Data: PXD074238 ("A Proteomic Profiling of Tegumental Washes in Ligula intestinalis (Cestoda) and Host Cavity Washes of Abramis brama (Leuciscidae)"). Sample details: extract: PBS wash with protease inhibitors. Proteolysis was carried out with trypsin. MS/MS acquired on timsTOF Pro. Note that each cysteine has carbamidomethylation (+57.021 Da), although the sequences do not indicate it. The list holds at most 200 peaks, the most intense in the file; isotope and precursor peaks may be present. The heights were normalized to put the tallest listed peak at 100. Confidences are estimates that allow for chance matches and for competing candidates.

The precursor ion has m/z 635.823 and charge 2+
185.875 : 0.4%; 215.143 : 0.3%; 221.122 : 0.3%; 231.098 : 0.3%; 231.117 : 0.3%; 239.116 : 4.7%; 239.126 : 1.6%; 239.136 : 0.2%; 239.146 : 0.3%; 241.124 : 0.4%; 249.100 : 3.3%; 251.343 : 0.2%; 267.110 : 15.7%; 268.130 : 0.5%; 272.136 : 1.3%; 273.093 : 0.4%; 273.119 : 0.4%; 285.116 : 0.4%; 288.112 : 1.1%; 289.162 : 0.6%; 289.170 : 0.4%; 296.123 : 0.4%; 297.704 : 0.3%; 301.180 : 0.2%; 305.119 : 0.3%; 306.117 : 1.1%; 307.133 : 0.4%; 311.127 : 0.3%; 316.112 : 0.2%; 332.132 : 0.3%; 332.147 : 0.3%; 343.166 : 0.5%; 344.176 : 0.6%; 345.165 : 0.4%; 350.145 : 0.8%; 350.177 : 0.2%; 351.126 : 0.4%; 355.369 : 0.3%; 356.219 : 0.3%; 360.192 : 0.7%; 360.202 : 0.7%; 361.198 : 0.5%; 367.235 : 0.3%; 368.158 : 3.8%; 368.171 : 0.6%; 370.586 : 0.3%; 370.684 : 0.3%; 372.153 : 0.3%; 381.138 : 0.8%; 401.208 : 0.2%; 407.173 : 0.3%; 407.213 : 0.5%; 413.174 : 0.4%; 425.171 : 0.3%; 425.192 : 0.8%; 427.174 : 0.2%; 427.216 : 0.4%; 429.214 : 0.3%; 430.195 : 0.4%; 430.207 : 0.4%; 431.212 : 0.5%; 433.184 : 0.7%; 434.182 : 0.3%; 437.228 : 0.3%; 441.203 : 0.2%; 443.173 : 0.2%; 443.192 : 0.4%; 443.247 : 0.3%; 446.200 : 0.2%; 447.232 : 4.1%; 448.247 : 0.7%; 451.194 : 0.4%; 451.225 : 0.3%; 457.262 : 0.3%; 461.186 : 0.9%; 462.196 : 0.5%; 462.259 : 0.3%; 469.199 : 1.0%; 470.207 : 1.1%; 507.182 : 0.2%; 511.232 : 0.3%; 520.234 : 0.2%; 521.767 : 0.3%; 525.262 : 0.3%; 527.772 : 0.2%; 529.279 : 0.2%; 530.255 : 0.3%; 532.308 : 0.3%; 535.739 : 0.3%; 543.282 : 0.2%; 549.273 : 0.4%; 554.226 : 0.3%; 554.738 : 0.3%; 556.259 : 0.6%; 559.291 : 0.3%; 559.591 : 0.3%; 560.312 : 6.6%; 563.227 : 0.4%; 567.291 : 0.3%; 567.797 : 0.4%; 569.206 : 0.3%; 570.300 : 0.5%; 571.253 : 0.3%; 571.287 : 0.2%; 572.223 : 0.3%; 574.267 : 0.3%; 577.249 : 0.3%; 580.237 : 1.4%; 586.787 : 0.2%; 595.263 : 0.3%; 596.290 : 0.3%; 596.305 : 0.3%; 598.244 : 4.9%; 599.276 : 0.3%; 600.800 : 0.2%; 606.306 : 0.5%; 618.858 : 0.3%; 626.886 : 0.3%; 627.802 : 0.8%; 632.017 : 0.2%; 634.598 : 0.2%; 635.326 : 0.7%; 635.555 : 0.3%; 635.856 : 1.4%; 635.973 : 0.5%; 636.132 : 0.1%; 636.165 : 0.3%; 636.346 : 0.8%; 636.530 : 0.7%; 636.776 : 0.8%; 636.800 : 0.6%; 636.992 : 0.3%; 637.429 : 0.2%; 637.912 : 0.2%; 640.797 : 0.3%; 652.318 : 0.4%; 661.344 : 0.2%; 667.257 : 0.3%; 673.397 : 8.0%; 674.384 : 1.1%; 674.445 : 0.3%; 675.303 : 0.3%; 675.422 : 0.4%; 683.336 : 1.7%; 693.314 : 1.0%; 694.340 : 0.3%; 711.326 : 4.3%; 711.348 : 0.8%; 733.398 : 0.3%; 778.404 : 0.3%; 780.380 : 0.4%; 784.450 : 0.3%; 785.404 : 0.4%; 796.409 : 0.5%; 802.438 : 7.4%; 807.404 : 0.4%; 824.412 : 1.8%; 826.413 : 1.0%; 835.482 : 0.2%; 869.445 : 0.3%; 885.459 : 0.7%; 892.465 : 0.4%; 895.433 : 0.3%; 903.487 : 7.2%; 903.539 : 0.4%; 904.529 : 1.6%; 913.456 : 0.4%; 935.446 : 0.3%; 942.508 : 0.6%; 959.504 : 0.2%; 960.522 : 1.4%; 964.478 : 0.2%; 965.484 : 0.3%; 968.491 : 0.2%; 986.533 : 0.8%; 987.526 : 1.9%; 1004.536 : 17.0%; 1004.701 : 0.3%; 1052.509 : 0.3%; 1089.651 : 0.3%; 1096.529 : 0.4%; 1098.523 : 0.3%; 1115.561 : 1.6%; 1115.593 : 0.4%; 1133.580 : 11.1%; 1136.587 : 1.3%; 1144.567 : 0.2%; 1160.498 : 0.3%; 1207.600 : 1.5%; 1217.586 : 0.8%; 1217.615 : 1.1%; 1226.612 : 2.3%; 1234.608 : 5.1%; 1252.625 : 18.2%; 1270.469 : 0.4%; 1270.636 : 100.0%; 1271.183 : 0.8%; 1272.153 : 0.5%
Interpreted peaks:
m/z 289.162: y2
m/z 360.202: y3
m/z 447.232: y4
m/z 560.312: y5
m/z 673.397: y6
m/z 802.438: y7
m/z 903.487: y8
m/z 1004.536: y9
m/z 1133.580: y10
m/z 567.291: y10(2+)
m/z 267.110: b2
m/z 368.158: b3
m/z 469.199: b4
m/z 598.244: b5
m/z 711.326: b6
m/z 824.412: b7
m/z 1096.529: b10
m/z 272.136: y2-NH3
m/z 343.166: y3-NH3
m/z 429.214: y4-H2O
m/z 430.207: y4-NH3
m/z 543.282: y5-NH3
m/z 785.404: y7-NH3
m/z 443.247: y8-H2O(2+)
m/z 986.533: y9-H2O
m/z 1115.561: y10-H2O
m/z 249.100: b2-H2O
m/z 350.145: b3-H2O
m/z 451.194: b4-H2O
m/z 580.237: b5-H2O
m/z 693.314: b6-H2O
m/z 964.478: b9-H2O
m/z 239.116: a2
m/z 683.336: a6
m/z 1270.636: p
m/z 231.098: int. ET
m/z 273.119: int. SAN
m/z 332.147: int. ETT
m/z 356.219: int. ELI
m/z 457.262: int. TELI
m/z 461.186: int. ETTE
m/z 567.797: y10(2+) M+1
Peptide call: HETTELISANR (confidence 99%)
Theoretical neutral mass: 1269.6313 Da
Matched intensity: 70%
Cleavages seen: 10 of 10
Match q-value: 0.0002